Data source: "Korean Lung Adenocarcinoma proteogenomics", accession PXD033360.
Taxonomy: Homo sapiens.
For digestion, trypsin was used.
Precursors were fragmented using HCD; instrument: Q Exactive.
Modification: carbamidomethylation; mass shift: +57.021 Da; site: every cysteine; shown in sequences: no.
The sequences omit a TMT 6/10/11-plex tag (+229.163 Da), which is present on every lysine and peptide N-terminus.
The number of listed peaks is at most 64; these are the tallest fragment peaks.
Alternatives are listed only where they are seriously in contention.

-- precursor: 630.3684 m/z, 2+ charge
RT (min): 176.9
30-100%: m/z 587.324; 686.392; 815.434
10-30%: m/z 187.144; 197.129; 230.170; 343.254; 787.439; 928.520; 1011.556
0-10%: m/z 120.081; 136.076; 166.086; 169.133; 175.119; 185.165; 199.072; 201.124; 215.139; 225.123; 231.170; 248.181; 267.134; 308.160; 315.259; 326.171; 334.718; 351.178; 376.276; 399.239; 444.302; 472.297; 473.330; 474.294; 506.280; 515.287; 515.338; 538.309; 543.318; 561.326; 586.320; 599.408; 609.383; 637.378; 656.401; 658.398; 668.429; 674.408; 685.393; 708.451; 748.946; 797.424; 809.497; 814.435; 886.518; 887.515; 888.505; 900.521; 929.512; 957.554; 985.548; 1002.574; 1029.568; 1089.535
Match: IEDVEITLV (0.99)
PTMs: only the fixed ones
Molecular formula: C54[13C]4H99N10[15N]O19
Monoisotopic mass: 1258.7223 Da
Precursor mass error: -0.1 ppm
Explained intensity: 77%
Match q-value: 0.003
Species: Homo sapiens
Observed mass: 1258.722 Da
Fragment ions:
187.144,internal IT-CO
197.129,internal IT-H2O
215.139,internal IT
230.170,tag ion
231.170,y2
315.259,a1
343.254,b1
444.302,a2
472.297,b2
587.324,b3
658.398,a4
686.392,b4
787.439,a5
797.424,b5-H2O
815.434,b5
900.521,a6
928.520,b6
1011.556,b7-H2O
1029.568,b7